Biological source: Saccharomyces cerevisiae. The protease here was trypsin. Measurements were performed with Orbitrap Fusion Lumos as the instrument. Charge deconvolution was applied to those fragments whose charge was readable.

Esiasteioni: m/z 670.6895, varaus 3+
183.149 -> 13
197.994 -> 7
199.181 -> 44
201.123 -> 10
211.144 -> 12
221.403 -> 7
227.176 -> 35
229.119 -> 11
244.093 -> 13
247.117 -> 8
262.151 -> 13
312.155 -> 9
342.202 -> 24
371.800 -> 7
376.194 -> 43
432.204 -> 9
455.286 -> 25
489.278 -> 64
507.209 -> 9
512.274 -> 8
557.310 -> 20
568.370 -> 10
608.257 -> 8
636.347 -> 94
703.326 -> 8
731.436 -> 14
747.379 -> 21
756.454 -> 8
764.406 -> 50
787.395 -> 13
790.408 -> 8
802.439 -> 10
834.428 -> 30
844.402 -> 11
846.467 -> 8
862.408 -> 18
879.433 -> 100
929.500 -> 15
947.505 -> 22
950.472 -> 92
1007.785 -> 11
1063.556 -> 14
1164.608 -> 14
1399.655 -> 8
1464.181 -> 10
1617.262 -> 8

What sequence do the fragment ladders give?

The 3+ precursor at m/z 670.6895 corresponds to a neutral mass of 2009.047 Da.

Here is the y series, read from the C-terminus and starting from water plus a proton (19.018):
y2 262.151: +243.133 = maybe D + K, or R + S; order not shown
y3 376.194: +114.043 = N
y4 489.278: +113.084 = L/I
y5 636.347: +147.069 = F
y6 764.406: +128.059 = Q
y7 879.433: +115.027 = D
y8 950.472: +71.039 = A
y9 1063.556: +113.084 = L/I
y10 1164.608: +101.052 = T
Step from the last y ion to MH+: 845.45 = a gap, left open

b ladder from the N-terminus, baseline proton = 1.007:
b2 227.176: +226.169 = perhaps L/I + L/I
b4 455.286: +228.110 = maybe D + L/I, or E + V, or M + P; order not shown
b5 568.370: +113.084 = L/I
b6 731.436: +163.066 = Y
b7 846.467: +115.031 = D
b8 947.505: +101.038 = T

These singly charged ions give only part of the sequence: <226.169><228.110>LYDTLADQFLN<243.133>. L stands for leucine or isoleucine, which have the same mass.

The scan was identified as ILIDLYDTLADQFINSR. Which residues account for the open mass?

IL weighs 226.168, for the gap of 226.169.
ID weighs 228.111, for the gap of 228.110.
SR weighs 243.133, for the gap of 243.133.
Peptide mass: 2009.047 Da (calculated).

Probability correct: 99%
What each peak is: 199.181 [a2], 201.123 [internal ID-28], 227.176 [b2], 229.119 [internal ID], 244.093 [internal DQ], 262.151 [y2], 342.202 [internal LID], 376.194 [y3], 455.286 [b4], 489.278 [y4], 507.209 [internal DLYD], 568.370 [b5], 636.347 [y5], 731.436 [b6], 747.379 [y6-17], 764.406 [y6], 846.467 [b7], 862.408 [y7-17], 879.433 [y7], 929.500 [b8-18], 947.505 [b8], 950.472 [y8], 1063.556 [y9], 1164.608 [y10]